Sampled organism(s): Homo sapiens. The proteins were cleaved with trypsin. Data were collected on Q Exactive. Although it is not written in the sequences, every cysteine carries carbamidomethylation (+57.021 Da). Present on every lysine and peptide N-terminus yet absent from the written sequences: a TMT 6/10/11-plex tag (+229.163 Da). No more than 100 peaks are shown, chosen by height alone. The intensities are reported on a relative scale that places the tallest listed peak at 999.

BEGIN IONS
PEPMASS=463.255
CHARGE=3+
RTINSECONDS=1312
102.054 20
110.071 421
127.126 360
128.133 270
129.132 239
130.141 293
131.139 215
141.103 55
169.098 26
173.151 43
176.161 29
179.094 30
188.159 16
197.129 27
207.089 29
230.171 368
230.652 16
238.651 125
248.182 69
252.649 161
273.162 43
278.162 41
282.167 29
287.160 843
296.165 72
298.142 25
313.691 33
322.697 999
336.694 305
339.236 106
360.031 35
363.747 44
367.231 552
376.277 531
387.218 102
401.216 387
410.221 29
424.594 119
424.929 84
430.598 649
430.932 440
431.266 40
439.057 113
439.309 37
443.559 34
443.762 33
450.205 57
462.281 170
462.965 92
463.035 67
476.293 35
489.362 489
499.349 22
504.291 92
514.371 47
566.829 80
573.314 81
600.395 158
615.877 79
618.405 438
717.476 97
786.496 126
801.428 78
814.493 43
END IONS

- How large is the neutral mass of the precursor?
  A neutral mass of 1386.743 Da follows from (m/z − 1.00728) × 3.

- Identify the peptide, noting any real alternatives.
  HHS(+79.97)VEIK
Certainty: near certain, 99%

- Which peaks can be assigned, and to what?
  [(376.277, "y_1"), (489.362, "y_2"), (618.405, "y_3"), (717.476, "y_4"), (367.231, "b_1"), (504.291, "b_2"), (252.649, "b_2^2"), (450.205, "b_5^2"), (600.395, "y_3-H2O"), (786.496, "y_5-H3PO4"), (573.314, "b_3-H3PO4"), (287.160, "b_3-H3PO4^2"), (336.694, "b_4-H3PO4^2"), (801.428, "b_5-H3PO4"), (401.216, "b_5-H3PO4^2"), (339.236, "a_1"), (476.293, "a_2"), (430.598, "prec-H3PO4^3"), (102.054, "imm E"), (110.071, "imm H"), (230.171, "whole tag"), (127.126, "tag reporter"), (128.133, "tag reporter"), (129.132, "tag reporter"), (130.141, "tag reporter"), (131.139, "tag reporter"), (430.932, "prec-H3PO4^3 M+1"), (431.266, "prec-H3PO4^3 M+2")]

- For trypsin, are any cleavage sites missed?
  There are none.

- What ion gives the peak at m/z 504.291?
  The peak at m/z 504.291 is the ion b_2, which here means the first 2 residues (HH), charge 1+.

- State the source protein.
  Scaffold attachment factor B2 (SAFB2, Q14151), residues 511 to 517.